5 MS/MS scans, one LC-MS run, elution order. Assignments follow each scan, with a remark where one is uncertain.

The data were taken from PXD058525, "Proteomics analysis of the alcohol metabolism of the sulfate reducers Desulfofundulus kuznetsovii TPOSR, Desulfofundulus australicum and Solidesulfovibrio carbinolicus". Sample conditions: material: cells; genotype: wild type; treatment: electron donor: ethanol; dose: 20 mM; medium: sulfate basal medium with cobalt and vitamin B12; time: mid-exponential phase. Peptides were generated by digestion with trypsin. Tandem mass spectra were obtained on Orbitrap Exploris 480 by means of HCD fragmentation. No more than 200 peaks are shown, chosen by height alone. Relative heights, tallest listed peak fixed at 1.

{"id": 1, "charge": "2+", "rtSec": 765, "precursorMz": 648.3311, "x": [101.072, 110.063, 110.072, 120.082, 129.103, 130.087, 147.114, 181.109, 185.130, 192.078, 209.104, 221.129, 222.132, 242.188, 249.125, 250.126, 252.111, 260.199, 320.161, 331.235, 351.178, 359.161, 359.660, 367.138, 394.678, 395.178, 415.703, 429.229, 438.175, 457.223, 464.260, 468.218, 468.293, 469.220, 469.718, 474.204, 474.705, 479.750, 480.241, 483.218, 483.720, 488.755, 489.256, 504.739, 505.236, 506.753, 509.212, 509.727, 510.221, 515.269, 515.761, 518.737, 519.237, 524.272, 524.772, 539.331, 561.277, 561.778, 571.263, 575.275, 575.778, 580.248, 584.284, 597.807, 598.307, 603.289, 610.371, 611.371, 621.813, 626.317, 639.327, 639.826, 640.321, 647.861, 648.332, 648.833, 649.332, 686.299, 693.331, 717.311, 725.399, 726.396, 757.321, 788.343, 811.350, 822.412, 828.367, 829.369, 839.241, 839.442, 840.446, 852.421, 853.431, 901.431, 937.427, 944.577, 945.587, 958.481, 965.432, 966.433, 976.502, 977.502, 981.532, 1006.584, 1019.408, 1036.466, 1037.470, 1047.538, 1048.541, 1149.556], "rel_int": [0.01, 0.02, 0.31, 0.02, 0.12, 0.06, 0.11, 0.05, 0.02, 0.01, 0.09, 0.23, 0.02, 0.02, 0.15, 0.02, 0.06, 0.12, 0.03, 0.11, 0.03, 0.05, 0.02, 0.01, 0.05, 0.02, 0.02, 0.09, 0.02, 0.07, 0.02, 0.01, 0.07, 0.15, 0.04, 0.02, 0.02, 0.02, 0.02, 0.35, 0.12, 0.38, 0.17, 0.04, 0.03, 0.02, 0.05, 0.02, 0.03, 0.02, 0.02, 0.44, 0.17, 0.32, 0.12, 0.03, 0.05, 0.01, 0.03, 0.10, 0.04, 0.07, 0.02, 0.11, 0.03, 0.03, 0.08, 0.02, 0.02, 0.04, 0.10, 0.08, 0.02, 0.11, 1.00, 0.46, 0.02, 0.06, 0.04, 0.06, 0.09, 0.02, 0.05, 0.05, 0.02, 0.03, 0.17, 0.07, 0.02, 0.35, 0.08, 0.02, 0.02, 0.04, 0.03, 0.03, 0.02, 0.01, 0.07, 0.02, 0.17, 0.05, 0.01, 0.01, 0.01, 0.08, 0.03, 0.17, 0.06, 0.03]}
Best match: TFAHNDAAHALK (prob. 0.99)
Modified residues: none
Formula: C57H86N18O17
Observed mass: 1294.648 Da
Fragment assignments:
147.114  y1 +K
260.199  y2 +L
331.235  y3 +A
468.293  y4 +H
539.331  y5 +A
610.371  y6 +A
725.399  y7 +D
839.442  y8 +N
976.502  y9 +H
488.755  y9++
1047.538  y10 +A
524.272  y10++
597.807  y11++ +F
249.125  b2 +TF
320.161  b3 +A
457.223  b4 +H
571.263  b5 +N
686.299  b6 +D
828.367  b8 +AA
965.432  b9 +H
483.218  b9++
1036.466  b10 +A
518.737  b10++
1149.556  b11 +L
575.275  b11++
129.103  y1-H2O
130.087  y1-NH3
242.188  y2-H2O
822.412  y8-NH3
479.750  y9-H2O++
480.241  y9-NH3++
515.269  y10-H2O++
515.761  y10-NH3++
509.727  b10-H2O++
221.129  a2
429.229  a4
937.427  a9
639.327  parent-H2O++
648.332  parent++
181.109  internal-AH-CO
185.130  internal-AL
209.104  internal-AH
252.111  internal-HN
351.178  internal-AAHA
367.138  internal-HND
438.175  internal-AHND
110.072  immonium H
120.082  immonium F
222.132  a2 isotope
250.126  b2 isotope
483.720  b9++ isotope
489.256  y9++ isotope
519.237  b10++ isotope
524.772  y10++ isotope
575.778  b11++ isotope
598.307  y11++ isotope
611.371  y6 isotope
639.826  parent-H2O++ isotope
648.833  parent++ isotope
649.332  parent++ 2nd isotope
726.396  y7 isotope
829.369  b8 isotope
840.446  y8 isotope
966.433  b9 isotope
977.502  y9 isotope
1037.470  b10 isotope
1048.541  y10 isotope

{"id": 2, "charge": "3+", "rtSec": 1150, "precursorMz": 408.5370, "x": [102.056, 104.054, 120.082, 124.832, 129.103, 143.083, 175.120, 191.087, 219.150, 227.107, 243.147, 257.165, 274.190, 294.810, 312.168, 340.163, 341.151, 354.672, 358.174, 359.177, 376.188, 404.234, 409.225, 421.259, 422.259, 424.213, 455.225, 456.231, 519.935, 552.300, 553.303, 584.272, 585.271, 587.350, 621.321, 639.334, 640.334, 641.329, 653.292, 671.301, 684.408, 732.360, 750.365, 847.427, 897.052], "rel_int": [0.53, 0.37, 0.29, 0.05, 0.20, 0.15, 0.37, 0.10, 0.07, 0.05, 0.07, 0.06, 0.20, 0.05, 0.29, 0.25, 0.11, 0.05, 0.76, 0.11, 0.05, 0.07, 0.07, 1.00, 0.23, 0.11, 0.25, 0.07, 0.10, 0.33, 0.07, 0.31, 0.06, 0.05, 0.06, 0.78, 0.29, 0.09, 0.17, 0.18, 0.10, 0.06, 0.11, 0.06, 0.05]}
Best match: KGGDPESMFVR selected as M+1 (prob. 0.99)
Modified residues: none
Formula: C52H83N15O17S
Observed mass: 1222.589 Da (M+1 peak)
Fragment assignments:
175.120  y1 +R
274.190  y2 +V
421.259  y3 +F
552.300  y4 +M
639.334  y5 +S
243.147  b3 +KGG
358.174  b4 +D
455.225  b5 +P
584.272  b6 +E
671.301  b7 +S
257.165  y2-NH3
404.234  y3-NH3
621.321  y5-H2O
750.365  y6-H2O
847.427  y7-H2O
424.213  y7-H2O++
340.163  b4-H2O
341.151  b4-NH3
653.292  b7-H2O
102.056  immonium E
104.054  immonium M
120.082  immonium F
359.177  b4 isotope
422.259  y3 isotope
456.231  b5 isotope
553.303  y4 isotope
585.271  b6 isotope
640.334  y5 isotope

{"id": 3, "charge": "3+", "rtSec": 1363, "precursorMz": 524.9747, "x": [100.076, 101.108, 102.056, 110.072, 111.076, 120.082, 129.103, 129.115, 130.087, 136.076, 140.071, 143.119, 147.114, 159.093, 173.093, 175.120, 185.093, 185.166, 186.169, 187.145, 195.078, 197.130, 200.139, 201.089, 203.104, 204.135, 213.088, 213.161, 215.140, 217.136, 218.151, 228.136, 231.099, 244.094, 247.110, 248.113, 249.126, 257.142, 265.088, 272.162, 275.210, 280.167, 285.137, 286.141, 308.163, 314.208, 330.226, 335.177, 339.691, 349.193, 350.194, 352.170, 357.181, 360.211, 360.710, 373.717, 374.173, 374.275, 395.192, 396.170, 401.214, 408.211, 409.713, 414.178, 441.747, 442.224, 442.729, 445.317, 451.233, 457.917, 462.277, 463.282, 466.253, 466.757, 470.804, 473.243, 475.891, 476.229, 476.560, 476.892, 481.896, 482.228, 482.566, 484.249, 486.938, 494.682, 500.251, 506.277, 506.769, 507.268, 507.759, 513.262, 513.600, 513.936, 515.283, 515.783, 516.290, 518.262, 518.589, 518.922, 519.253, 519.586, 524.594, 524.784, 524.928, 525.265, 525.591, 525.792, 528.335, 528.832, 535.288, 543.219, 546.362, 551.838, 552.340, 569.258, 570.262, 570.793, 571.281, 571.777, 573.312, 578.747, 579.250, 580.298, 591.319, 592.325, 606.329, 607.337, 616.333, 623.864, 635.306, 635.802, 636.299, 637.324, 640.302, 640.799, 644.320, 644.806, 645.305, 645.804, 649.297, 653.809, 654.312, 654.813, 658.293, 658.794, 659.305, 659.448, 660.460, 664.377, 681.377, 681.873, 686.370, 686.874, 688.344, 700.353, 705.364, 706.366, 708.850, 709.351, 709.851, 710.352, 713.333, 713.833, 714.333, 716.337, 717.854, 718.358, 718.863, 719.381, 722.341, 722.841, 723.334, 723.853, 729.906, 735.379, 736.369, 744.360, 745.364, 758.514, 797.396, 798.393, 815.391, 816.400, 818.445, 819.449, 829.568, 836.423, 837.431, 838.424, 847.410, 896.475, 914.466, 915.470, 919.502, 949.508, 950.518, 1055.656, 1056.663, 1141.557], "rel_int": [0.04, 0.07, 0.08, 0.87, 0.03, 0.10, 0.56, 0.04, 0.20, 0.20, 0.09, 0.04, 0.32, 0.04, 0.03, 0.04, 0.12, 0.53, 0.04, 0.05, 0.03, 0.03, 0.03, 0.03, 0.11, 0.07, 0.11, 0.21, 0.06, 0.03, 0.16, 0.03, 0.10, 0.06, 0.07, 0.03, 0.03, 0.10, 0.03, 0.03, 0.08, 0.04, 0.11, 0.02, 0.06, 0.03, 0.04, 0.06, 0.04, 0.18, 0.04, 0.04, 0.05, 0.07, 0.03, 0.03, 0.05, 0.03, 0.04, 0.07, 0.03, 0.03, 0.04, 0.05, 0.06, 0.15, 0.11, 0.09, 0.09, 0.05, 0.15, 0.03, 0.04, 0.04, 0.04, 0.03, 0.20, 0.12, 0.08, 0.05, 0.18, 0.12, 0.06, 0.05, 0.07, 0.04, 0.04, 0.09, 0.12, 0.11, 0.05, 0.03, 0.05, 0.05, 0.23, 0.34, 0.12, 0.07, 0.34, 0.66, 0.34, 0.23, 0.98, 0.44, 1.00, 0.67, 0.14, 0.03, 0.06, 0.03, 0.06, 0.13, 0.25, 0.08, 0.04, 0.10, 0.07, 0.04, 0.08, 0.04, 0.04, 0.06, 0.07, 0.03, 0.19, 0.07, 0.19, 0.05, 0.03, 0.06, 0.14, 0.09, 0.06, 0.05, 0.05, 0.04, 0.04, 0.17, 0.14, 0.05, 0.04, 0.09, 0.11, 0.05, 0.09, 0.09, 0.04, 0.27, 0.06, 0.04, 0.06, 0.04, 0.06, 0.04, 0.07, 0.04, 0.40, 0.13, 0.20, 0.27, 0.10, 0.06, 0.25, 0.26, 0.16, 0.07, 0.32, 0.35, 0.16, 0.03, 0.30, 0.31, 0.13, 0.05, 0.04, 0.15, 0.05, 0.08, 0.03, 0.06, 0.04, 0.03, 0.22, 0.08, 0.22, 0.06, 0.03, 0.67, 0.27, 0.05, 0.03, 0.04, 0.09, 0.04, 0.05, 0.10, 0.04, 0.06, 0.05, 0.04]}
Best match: KP[+15.9949]FEPEAVLTAVKK (prob. 0.35)
Observed mass: 1571.902 Da
Fragment assignments:
147.114  y1 +K
275.210  y2 +K
374.275  y3 +V
445.317  y4 +A
546.362  y5 +T
659.448  y6 +L
330.226  y6++
758.514  y7 +V
829.568  y8 +A
1055.656  y10 +PE
528.335  y10++
518.262  b4
308.163  b5++ +P
744.360  b6 +E
815.391  b7 +A
914.466  b8 +V
129.103  y1-H2O
130.087  y1-NH3
470.804  y9-H2O++
500.251  b4-H2O
797.396  b7-H2O
591.319  b11-H2O++
101.108  a1
102.056  immonium E
120.082  immonium F
528.832  y10++ isotope
745.364  b6 isotope
798.393  b7-H2O isotope
816.400  b7 isotope
915.470  b8 isotope
1056.663  y10 isotope

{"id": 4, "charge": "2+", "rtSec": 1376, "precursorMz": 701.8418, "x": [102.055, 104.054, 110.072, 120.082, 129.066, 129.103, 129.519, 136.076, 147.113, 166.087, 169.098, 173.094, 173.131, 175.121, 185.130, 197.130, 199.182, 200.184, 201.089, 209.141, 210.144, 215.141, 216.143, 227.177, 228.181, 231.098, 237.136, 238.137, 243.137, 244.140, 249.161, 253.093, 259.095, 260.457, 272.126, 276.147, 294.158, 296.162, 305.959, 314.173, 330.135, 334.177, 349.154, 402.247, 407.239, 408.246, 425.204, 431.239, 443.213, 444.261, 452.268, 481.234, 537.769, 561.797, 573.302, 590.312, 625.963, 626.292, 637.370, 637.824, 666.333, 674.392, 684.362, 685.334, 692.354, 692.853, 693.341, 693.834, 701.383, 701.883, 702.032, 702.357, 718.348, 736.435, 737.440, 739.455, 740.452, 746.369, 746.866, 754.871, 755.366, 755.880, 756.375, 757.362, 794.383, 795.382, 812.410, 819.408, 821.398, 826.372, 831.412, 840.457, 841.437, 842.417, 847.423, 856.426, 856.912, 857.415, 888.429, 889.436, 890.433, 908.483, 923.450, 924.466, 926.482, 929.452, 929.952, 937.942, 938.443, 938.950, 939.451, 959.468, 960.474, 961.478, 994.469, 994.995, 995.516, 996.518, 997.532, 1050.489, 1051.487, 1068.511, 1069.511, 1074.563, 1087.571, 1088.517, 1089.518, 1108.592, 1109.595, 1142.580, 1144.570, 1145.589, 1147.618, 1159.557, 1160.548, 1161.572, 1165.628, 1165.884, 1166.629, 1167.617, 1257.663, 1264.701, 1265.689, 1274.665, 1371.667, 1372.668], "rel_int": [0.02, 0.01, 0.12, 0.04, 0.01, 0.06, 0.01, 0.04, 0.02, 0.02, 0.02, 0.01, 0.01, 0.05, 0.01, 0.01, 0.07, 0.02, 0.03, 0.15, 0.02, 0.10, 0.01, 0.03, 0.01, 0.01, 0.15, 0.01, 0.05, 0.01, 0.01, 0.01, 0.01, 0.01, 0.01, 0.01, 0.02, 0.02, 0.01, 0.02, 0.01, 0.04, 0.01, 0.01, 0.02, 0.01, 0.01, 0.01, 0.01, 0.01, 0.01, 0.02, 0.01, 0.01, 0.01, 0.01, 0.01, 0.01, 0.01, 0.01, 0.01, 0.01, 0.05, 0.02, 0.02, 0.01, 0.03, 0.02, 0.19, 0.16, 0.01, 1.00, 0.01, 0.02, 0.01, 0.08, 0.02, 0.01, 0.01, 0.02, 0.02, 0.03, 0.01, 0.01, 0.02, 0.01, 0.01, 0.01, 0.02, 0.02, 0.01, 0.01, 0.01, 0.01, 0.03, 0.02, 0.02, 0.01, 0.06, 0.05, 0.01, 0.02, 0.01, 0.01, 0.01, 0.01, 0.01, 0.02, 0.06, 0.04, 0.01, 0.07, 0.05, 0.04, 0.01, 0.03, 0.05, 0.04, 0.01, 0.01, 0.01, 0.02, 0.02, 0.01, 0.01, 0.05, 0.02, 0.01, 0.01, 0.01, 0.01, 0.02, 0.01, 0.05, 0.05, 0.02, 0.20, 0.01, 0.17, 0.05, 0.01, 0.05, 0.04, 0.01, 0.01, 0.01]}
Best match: ELAEAGDRPEPAF selected as M+1 (prob. 0.99)
Modified residues: none
Formula: C61H92N16O22
Observed mass: 1401.669 Da (M+1 peak)
Fragment assignments:
166.087  y1 +F
334.177  y3 +PA
831.412  y7
888.429  y8 +G
959.468  y9 +A
1088.517  y10 +E
1159.557  y11 +A
243.137  b2 +EL
314.173  b3 +A
443.213  b4 +E
842.417  b8
1068.511  b10 +PE
296.162  b3-H2O
425.204  b4-H2O
1050.489  b10-H2O
1051.487  b10-NH3
102.055  a1
215.141  a2
272.126  internal-AEA
120.082  immonium F
216.143  a2 isotope
244.140  b2 isotope
889.436  y8 isotope
890.433  y8 2nd isotope
960.474  y9 isotope
961.478  y9 2nd isotope
1069.511  b10 isotope
1089.518  y10 isotope

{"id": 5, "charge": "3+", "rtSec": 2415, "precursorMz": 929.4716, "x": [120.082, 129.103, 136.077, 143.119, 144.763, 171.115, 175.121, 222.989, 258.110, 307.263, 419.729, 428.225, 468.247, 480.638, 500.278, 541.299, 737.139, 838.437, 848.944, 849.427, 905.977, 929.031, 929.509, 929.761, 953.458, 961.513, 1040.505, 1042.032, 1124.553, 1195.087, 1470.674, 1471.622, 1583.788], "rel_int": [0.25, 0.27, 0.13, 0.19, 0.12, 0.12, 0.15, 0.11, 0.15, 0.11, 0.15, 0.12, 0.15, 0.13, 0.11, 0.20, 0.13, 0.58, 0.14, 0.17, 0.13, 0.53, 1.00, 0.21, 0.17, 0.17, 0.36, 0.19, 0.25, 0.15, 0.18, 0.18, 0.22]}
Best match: AVEQLYDSALLLD[-18.0106]GYLSDPHQMVAR (prob. 0.35)
Observed mass: 2785.393 Da
Fragment assignments:
175.121  y1 +R
838.437  y7
419.729  y7++
953.458  y8 +D
1040.505  y9 +S
1470.674  y13
1583.788  y14 +L
848.944  y15++ +L
1042.032  y19++
171.115  b2 +AV
428.225  b4 +EQ
541.299  b5 +L
143.119  a2
258.110  internal-EQ
136.077  immonium Y